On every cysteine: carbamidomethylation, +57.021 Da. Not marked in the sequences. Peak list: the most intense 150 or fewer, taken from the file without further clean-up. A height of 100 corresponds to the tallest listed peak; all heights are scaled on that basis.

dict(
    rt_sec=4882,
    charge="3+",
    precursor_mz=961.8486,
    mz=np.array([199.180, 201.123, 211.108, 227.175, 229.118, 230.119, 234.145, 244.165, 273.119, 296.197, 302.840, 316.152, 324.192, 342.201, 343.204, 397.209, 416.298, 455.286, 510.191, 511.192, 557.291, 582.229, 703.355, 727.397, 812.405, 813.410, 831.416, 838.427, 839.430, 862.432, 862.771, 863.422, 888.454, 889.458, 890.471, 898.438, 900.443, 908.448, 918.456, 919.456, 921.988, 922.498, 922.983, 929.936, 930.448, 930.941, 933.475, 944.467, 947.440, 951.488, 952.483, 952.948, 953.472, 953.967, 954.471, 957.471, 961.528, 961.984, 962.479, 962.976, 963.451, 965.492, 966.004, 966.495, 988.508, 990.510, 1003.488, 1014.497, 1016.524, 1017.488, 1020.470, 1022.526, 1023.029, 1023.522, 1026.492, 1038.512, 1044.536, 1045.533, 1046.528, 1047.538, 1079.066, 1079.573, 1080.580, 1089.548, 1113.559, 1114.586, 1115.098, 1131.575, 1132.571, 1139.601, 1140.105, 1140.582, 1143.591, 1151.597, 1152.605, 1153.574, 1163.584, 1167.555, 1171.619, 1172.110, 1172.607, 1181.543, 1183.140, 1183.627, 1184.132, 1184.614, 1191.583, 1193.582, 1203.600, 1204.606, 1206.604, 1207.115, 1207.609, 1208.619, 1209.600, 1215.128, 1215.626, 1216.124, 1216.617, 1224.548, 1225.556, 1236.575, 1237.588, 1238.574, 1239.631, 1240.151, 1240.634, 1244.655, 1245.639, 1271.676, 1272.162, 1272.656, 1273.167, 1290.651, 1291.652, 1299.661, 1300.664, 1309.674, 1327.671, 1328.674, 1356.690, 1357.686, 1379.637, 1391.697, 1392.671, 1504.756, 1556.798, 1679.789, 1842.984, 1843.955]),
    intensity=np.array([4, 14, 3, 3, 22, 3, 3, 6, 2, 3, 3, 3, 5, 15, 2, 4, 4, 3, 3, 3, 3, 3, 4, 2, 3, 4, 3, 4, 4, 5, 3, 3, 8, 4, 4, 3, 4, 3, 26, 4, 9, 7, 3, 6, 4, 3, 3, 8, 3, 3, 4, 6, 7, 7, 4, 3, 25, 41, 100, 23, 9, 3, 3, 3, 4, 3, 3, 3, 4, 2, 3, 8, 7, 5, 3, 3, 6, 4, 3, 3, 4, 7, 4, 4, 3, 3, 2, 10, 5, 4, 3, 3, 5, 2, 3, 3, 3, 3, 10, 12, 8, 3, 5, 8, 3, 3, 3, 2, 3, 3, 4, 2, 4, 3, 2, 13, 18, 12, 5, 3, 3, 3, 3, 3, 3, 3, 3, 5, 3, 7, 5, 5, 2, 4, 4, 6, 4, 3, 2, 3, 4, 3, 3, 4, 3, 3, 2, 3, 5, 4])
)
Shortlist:
- EVILSGGAINSPQLLM(+15.99)LSGVGNADDLRK (99%)
Modified residues: oxidation on M16
Intensity explained: 32%
Backbone bonds with an ion: 15 of 27
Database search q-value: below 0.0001
Protein match: Choline dehydrogenase, mitochondrial (Chdh, Q8BJ64)
Protein positions: 293-320
Stretches of unproven order: E1-V2, P12-L15, G19-V20, G21-D25, L26-K28
Marked peaks:
201.123 a2
211.108 b2-H2O
229.118 b2
230.119 b2 iso1
273.119 internal SGGA
324.192 b3-H2O
342.201 b3
343.204 b3 iso1
416.298 y3
455.286 b4
557.291 y11-H2O++
727.397 b8
813.410 y7-H2O
888.454 y8
889.458 y8 iso1
921.988 y17++
922.498 y17++ iso1
965.492 y18++
1022.526 y19++
1023.029 y19++ iso1
1023.522 y19++ iso2
1044.536 y10
1045.533 y10 iso1
1046.528 y10 iso2
1047.538 y10 iso3
1079.066 y20++
1079.573 y20++ iso1
1113.559 y11-H2O
1114.586 y21++
1131.575 y11
1132.571 y11 iso1
1139.601 y23-CH4SO++
1140.105 y23-CH4SO++ iso1
1171.619 y23++
1206.604 y24-NH3++
1207.115 y24-NH3++ iso1
1207.609 y24-NH3++ iso2
1215.128 y24++
1215.626 y24++ iso1
1216.124 y24++ iso2
1216.617 y24++ iso3
1244.655 y12
1271.676 y25++
1391.697 y13
1842.984 y17

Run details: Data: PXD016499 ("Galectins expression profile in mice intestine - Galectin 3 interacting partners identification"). Sample: Mus musculus. Recorded for this sample: strain: C57BL/6; material: jejunum enterocytes. The enzyme used for digestion was trypsin. Fragmentation was done with HCD.